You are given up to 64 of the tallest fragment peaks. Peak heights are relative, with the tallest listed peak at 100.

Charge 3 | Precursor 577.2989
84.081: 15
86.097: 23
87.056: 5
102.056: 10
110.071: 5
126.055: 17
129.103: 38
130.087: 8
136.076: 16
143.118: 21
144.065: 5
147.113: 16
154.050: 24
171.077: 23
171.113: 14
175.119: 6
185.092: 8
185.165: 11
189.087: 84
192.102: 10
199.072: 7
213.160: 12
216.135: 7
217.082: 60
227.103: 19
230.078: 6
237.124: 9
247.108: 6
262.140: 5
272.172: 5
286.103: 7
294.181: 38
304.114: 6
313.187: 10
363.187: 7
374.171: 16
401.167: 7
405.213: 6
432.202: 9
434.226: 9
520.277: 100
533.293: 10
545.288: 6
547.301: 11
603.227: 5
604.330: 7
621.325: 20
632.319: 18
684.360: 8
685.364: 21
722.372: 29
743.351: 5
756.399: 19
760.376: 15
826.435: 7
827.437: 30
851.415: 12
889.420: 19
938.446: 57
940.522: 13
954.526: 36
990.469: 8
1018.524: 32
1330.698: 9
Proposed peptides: {"VADNPSKPGM[Oxidation]LAVATDK": 0.99}
Modified residues: oxidation on M10
Calculated mass: 1728.8716 Da
Error: +1.9 ppm
Explained intensity: 24%
Bonds covered: 10 of 16
Neutral mass: 1728.875 Da
Assigned peaks:
84.081: 15 (imm(K-NH3))
86.097: 23 (imm(L/I))
87.056: 5 (imm(N))
102.056: 10 (?)
110.071: 5 (?)
126.055: 17 (?)
129.103: 38 (y1-H2O)
130.087: 8 (y1-NH3)
136.076: 16 (?)
143.118: 21 (a2)
144.065: 5 (?)
147.113: 16 (y1)
154.050: 24 (?)
171.077: 23 (?)
171.113: 14 (b2)
175.119: 6 (?)
185.092: 8 (?)
185.165: 11 (?)
189.087: 84 (?)
192.102: 10 (?)
199.072: 7 (?)
213.160: 12 (?)
216.135: 7 (?)
217.082: 60 (?)
227.103: 19 (?)
230.078: 6 (?)
237.124: 9 (?)
247.108: 6 (?)
262.140: 5 (y2)
272.172: 5 (?)
286.103: 7 (?)
294.181: 38 (?)
304.114: 6 (?)
313.187: 10 (?)
363.187: 7 (y3)
374.171: 16 (?)
401.167: 7 (?)
405.213: 6 (b8++)
432.202: 9 (?)
434.226: 9 (y4)
520.277: 100 (?)
533.293: 10 (y5)
545.288: 6 (?)
547.301: 11 (?)
603.227: 5 (?)
604.330: 7 (y6)
621.325: 20 (?)
632.319: 18 (?)
684.360: 8 (b14++)
685.364: 21 (?)
722.372: 29 (?)
743.351: 5 (?)
756.399: 19 (?)
760.376: 15 (?)
826.435: 7 (?)
827.437: 30 (?)
851.415: 12 (?)
889.420: 19 (?)
938.446: 57 (?)
940.522: 13 (?)
954.526: 36 (y10-CH4SO)
990.469: 8 (?)
1018.524: 32 (y10)
1330.698: 9 (y13)
Probably co-isolated: YTEQSIC[Carbamidomethyl]PR [z=2] - 175.119: y1; 272.172: y2; 432.202: y3; 545.288: y4; 632.319: y5; 760.376: y6; 889.420: y7; 990.469: y8

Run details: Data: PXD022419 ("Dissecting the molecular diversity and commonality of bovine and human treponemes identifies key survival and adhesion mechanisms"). Sample conditions: organism: Treponema phagedenis; material: cell pellet. Protease: trypsin. MS used: Q Exactive.